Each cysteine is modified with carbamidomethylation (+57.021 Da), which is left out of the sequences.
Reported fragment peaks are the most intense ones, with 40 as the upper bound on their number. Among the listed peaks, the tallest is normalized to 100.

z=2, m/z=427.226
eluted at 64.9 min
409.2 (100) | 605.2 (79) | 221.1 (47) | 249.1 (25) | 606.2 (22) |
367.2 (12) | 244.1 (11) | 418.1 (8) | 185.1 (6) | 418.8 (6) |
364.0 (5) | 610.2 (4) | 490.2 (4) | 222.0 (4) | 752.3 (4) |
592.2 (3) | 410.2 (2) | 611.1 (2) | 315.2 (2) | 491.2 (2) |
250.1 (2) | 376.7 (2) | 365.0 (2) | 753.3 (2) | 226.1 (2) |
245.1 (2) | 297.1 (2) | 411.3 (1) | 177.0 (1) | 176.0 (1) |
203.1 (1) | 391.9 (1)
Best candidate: TFDFVPK
Confidence: 0.95
Also possible: none
Modified residues: none
Calculated monoisotopic mass: 852.4382 Da
Matched intensity: 59%
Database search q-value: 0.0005
Measured neutral mass: 852.437 Da
Stretches of unproven order: F4-V5, P6-K7
Peak annotations:
- 244.1: y_2
- 490.2: y_4
- 605.2: y_5
- 752.3: y_6
- 376.7: y_6++
- 249.1: b_2
- 364.0: b_3
- 610.2: b_5
- 226.1: y_2-H2O
- 592.2: b_5-H2O
- 221.1: a_2
- 418.1: parent-H2O++
- 606.2: y_5 13C
- 753.3: y_6 13C

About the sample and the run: Organism of origin: Pieris rapae rapae. The sample: health: wild-caught adult male. Protein cleavage by trypsin. Instrument and fragmentation method: Orbitrap Fusion Lumos, CID. Fragments were measured at unit resolution, so match them within 0.5 m/z.